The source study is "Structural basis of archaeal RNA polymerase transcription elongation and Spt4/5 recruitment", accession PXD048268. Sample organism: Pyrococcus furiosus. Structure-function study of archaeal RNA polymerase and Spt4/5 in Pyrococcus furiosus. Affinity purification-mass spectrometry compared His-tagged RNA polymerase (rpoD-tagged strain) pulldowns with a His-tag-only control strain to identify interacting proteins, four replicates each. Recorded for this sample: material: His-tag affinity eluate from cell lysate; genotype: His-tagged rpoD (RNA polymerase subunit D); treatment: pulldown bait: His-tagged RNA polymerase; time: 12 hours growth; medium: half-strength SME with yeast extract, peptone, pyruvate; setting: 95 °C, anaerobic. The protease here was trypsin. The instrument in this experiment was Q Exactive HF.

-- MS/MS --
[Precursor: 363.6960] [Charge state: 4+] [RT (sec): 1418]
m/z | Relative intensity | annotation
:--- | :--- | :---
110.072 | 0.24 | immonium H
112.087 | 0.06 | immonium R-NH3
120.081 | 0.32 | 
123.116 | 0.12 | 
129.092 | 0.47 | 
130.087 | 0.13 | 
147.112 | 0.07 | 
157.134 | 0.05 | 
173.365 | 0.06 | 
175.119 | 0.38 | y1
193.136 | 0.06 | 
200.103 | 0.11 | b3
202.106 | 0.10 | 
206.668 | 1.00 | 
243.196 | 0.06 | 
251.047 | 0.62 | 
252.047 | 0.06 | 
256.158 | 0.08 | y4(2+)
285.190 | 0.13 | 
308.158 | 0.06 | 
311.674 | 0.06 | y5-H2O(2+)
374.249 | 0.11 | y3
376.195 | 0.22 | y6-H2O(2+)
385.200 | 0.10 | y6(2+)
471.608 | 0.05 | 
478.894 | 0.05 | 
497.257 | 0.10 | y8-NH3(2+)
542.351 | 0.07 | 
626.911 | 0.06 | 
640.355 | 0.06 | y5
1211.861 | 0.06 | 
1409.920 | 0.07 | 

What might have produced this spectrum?
#1 AGAIEQLEEHAKR: 0.99

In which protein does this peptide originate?
Signal recognition particle receptor FtsY (ftsY, Q8U051), residues 164 to 176.

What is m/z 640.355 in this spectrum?
The peak at m/z 640.355 is assigned to y5, which represents the last 5 residues (EHAKR), charge 1+.

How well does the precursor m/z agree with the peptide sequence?
Referenced to the computed m/z of 363.6955, the error is +1.4 ppm.